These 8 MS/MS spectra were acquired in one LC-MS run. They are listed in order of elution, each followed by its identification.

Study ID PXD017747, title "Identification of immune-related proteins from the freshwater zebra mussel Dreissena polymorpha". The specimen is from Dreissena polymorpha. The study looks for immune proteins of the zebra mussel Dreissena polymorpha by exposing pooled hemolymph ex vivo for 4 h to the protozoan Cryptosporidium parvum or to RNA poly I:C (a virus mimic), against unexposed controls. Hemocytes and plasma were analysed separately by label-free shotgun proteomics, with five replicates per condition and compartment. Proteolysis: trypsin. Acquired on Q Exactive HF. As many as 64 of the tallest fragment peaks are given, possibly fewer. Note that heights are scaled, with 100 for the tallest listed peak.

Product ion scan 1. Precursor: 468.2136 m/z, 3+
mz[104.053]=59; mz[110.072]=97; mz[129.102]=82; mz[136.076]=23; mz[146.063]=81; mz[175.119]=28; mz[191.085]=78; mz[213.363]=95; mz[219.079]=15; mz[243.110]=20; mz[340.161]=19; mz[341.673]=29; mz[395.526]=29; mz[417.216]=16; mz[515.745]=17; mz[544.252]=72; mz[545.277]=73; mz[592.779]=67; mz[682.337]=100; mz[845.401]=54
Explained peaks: imm M 104.053, imm H 110.072, imm Y 136.076, y1+ 175.119, a2+ 191.085, b2+ 219.079, int. QN 243.110, int. PGGQ 340.161, y5++ 341.673, y3+ 417.216, y8++ 515.745, y9++ 544.252, y4+ 545.277, y10++ 592.779, y5+ 682.337, y6+ 845.401
Match: MSPGGQYHQNQR, probability 99%
Mods: none
Monoisotopic mass: 1401.6208 Da
Error: -1.3 ppm
Taxon: Dreissena polymorpha
Neutral mass: 1401.619 Da

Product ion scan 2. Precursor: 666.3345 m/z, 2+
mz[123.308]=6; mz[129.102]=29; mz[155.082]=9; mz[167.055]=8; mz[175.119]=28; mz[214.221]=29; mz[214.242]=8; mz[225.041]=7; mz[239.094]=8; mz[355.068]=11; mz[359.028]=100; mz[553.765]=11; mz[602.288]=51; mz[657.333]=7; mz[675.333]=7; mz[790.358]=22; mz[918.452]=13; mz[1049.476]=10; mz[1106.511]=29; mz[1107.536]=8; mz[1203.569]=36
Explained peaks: int. PG 155.082, y1+ 175.119, y9++ 553.765, y10++ 602.288, b6+ 657.333, y5+ 675.333, y6+ 790.358, y7+ 918.452, y9+ 1106.511, y10+ 1203.569
Match: KPGMKDEELER, probability 99%
Mods: none
Monoisotopic mass: 1330.6551 Da
Error: -0.5 ppm
Taxon: Dreissena polymorpha
Neutral mass: 1330.654 Da

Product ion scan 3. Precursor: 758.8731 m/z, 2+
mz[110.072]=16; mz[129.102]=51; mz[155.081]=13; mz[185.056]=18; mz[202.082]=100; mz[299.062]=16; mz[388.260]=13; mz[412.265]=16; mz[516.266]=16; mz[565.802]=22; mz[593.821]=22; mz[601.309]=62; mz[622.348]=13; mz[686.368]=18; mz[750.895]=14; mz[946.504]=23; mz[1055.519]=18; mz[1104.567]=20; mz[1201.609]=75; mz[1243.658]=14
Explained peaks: imm H 110.072, y1-H2O+ 129.102, int. PG 155.081, b2-NH3+ 185.056, b2+ 202.082, y3+ 412.265, y10++ 601.309, y7+ 946.504, y9+ 1104.567, y10+ 1201.609
Match: SNNPGTYEELHKK, probability 90%
Mods: none
Monoisotopic mass: 1515.7318 Da
Error: -0.1 ppm
Taxon: Dreissena polymorpha
Neutral mass: 1515.732 Da

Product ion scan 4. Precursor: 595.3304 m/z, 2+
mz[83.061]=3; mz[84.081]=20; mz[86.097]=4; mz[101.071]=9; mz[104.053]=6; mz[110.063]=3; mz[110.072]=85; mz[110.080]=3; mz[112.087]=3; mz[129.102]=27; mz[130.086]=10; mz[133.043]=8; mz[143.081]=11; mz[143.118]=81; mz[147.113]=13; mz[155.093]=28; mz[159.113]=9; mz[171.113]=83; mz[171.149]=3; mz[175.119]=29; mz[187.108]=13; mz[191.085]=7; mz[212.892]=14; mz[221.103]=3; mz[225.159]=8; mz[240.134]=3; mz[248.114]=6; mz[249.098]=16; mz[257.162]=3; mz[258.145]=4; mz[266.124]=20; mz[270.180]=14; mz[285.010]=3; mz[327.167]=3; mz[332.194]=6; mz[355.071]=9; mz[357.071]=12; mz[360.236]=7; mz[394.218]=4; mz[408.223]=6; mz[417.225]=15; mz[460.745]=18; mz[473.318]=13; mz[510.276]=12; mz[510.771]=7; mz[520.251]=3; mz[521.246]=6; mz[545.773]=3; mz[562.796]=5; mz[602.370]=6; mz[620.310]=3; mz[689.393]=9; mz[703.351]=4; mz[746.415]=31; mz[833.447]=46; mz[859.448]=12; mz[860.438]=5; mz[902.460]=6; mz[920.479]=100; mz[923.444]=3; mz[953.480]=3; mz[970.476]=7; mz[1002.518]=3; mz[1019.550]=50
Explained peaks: imm K-NH3 84.081, imm L/I 86.097, imm R-NH3 112.087, a2+ 143.118, int. VS-CO 159.113, b2+ 171.113, y1+ 175.119, int. VS 187.108, b3+ 270.180, y3+ 360.236, y8-H2O++ 408.223, y8++ 417.225, y9++ 460.745, y4+ 473.318, y10++ 510.276, y6+ 689.393, y7+ 746.415, y8+ 833.447, y9-H2O+ 902.460, y9+ 920.479, y10-NH3+ 1002.518, y10+ 1019.550
Match: AVVSSGSELGKR, probability 99%
Mods: none
Monoisotopic mass: 1188.6463 Da
Error: -0.0 ppm
Neutral mass: 1188.646 Da

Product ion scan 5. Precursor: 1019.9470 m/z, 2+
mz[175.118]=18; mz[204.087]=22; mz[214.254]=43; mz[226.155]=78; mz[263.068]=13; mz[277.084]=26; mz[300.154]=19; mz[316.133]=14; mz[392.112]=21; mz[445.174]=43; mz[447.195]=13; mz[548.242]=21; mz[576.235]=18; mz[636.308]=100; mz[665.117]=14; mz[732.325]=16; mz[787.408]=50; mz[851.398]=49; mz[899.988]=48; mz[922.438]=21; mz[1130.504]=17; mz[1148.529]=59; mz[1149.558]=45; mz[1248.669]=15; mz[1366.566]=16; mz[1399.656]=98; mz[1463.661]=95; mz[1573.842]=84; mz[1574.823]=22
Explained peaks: y1+ 175.118, b3+ 300.154, int. PAM[Oxidation] 316.133, int. DM[Oxidation]E 392.112, int. M[Oxidation]EPA 445.174, b4+ 447.195, b5+ 576.235, y5+ 636.308, y14++ 732.325, y8+ 851.398, y9+ 922.438, y11-H2O+ 1130.504, y11+ 1148.529, y14-CH4SO+ 1399.656, y14+ 1463.661
Match: IADM[Oxidation]EPAM[Oxidation]EPAGGTPYSNR, probability 90%
Mods: oxidation on M4 and oxidation on M8
Monoisotopic mass: 2037.8772 Da
Error: +1.1 ppm
Neutral mass: 2037.879 Da

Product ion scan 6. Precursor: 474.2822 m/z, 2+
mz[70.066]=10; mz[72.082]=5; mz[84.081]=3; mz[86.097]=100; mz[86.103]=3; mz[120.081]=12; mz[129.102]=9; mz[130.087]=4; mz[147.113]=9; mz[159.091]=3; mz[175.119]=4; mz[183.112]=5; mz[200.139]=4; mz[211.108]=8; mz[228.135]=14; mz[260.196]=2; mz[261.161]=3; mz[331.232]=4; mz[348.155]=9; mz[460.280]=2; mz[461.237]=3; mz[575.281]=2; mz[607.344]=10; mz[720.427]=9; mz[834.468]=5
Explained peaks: imm K-NH3 84.081, imm L/I 86.097, imm F 120.081, y1-H2O+ 129.102, y1-NH3+ 130.087, y1+ 147.113, a2+ 200.139, b2-NH3+ 211.108, b2+ 228.135, y2+ 260.196, int. LF 261.161, y3+ 331.232, int. FEA 348.155, y4+ 460.280, int. LFEA 461.237, y5+ 607.344, y6+ 720.427, y7+ 834.468
Match: INLFEAIK, probability 99%
Mods: none
Monoisotopic mass: 946.5488 Da
Error: +1.1 ppm
Taxon: Dreissena polymorpha
Neutral mass: 946.550 Da

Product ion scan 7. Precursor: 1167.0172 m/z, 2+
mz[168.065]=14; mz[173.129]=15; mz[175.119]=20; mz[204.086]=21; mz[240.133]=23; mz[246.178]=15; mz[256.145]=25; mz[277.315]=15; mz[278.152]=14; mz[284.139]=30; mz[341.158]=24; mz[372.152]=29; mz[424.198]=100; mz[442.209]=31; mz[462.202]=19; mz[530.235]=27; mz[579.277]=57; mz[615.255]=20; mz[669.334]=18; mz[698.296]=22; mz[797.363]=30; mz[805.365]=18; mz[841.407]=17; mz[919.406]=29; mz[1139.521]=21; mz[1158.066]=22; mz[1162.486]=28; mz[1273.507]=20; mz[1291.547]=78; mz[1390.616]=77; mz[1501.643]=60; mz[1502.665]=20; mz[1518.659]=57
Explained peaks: y2+ 246.178, int. PW-CO 256.145, int. PW 284.139, int. PWG 341.158, b3+ 372.152, int. PWGT 442.209, b5+ 615.255, int. PWGTVQ 669.334, b6-H2O+ 698.296, b7-H2O+ 797.363, y6+ 805.365, y7+ 919.406, y9+ 1162.486, y10-H2O+ 1273.507, y10+ 1291.547, y11+ 1390.616, y12-NH3+ 1501.643, y12+ 1518.659
Match: [Gln->pyro-Glu]-QYPWGTVQVENENHC[Carbamidomethyl]DFVK, probability 99%
Mods: cyclisation to pyroglutamate on the N-terminus and carbamidomethylation on C15
Monoisotopic mass: 2332.0219 Da
Error: -0.9 ppm
Taxon: Dreissena polymorpha
Neutral mass: 2332.020 Da

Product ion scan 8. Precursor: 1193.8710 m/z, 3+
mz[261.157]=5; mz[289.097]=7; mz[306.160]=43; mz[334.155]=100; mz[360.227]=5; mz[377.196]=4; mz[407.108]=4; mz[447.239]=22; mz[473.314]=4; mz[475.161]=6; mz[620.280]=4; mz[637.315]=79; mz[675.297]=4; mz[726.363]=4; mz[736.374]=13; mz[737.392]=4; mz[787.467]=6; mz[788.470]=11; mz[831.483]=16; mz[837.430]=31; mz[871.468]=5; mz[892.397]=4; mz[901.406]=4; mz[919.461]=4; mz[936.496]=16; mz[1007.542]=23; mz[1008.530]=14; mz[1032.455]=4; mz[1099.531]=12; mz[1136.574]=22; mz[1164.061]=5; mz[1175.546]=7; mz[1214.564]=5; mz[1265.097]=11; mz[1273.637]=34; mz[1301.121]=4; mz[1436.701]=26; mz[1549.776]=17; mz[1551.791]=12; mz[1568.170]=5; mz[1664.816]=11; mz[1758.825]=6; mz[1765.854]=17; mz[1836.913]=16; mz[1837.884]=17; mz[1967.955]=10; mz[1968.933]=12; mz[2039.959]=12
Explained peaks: int. C[Carbamidomethyl]Q 289.097, a2+ 306.160, b2+ 334.155, y3+ 377.196, int. MDC[Carbamidomethyl] 407.108, b3+ 447.239, int. DC[Carbamidomethyl]QA 475.161, y5-NH3+ 620.280, y5+ 637.315, b5-H2O+ 675.297, y6+ 736.374, y7+ 837.430, y8-NH3+ 919.461, y8+ 936.496, y9+ 1007.542, y10+ 1136.574, y11+ 1273.637, y12+ 1436.701, y13+ 1549.776, y14+ 1664.816, y15+ 1765.854, y16+ 1836.913, y17+ 1967.955
Match: FWLMDC[Carbamidomethyl]QATTESAAMATDIYHEAVTVPYMAR, probability 99%
Mods: carbamidomethylation on C6
Monoisotopic mass: 3578.5979 Da
Error: -1.9 ppm
Taxon: Dreissena polymorpha
Neutral mass: 3578.591 Da